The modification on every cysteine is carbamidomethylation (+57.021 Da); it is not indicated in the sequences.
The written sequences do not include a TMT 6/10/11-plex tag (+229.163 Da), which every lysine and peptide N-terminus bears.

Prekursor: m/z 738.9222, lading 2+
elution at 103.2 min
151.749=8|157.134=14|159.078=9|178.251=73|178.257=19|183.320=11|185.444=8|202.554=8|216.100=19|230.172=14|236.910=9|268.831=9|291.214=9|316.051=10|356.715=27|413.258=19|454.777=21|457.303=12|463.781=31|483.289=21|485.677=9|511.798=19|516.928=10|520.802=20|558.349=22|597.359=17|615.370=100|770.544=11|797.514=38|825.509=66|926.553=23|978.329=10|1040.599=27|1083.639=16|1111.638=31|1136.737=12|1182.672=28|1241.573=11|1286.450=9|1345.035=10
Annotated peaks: 457.30 -> b3 +IGG | 558.35 -> b4 +T | 615.37 -> b5 +G | 825.51 -> b7 +PL | 926.55 -> b8 +T | 1040.60 -> b10 +GG | 1111.64 -> b11 +A | 1182.67 -> b12 +A | 597.36 -> b5-H2O | 797.51 -> a7 | 1083.64 -> a11 | 216.10 -> int GGT | 230.17 -> intact tag
First choice: IGGTGPLTGGAAIY
Estimated confidence: 0.99
PTMs: only the fixed ones
Molecular formula: C64[13C]4H110N15[15N]O20
Explained intensity: 49%
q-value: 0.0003
Neutral mass: 1475.830 Da
Order not fixed by the main ion series: I1-G3, P6-L7, I13-Y14

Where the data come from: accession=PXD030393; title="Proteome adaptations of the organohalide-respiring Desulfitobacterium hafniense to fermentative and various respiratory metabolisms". The origin of the sample is Desulfitobacterium hafniense DCB-2. Sample conditions: strain: DCB-2; material: cells; extract: OFF-Gel peptide fraction; fraction: 08. Proteolysis: trypsin. Instrument: Orbitrap Fusion Lumos; fragmentation: HCD.